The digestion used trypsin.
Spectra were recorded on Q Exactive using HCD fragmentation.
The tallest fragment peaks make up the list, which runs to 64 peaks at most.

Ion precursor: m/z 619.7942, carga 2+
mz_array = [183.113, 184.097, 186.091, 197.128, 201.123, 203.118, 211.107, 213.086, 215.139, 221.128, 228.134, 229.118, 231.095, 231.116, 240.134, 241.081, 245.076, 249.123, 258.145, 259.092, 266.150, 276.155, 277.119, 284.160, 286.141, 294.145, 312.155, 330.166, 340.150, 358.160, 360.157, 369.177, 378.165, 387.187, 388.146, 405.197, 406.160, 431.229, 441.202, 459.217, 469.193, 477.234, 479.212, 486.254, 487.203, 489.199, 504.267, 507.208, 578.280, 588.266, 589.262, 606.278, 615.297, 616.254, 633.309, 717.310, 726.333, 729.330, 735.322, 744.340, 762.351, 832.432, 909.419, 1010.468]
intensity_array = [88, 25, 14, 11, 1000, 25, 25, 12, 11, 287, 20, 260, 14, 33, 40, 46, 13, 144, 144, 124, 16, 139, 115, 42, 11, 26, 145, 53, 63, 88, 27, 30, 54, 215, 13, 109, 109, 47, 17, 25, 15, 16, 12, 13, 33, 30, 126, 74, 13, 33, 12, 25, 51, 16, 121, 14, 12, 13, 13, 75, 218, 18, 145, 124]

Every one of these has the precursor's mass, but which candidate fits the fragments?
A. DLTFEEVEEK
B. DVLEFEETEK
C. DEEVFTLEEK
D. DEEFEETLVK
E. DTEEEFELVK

A, sequence DLTFEEVEEK.

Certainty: 0.99
Annotation: LT-H2O internal (197.128) | a2 (201.123) | b2-H2O (211.107) | LT internal (215.139) | TF-CO internal (221.128) | b2 (229.118) | EE-CO internal (231.095) | EE-H2O internal (241.081) | TF internal (249.123) | y2-H2O (258.145) | EE internal (259.092) | y2 (276.155) | FE internal (277.119) | b3-H2O (312.155) | b3 (330.166) | EEV-H2O internal (340.150) | EEV internal (358.160) | TFE-H2O internal (360.157) | TFE internal (378.165) | y3-H2O (387.187) | y3 (405.197) | FEE internal (406.160) | b4 (477.234) | y4-H2O (486.254) | EEVE internal (487.203) | y4 (504.267) | TFEE internal (507.208) | a5 (578.280) | b5-H2O (588.266) | b5 (606.278) | y5-H2O (615.297) | y5 (633.309) | b6-H2O (717.310) | b6 (735.322) | y6-H2O (744.340) | y6 (762.351) | y7 (909.419) | y8 (1010.468)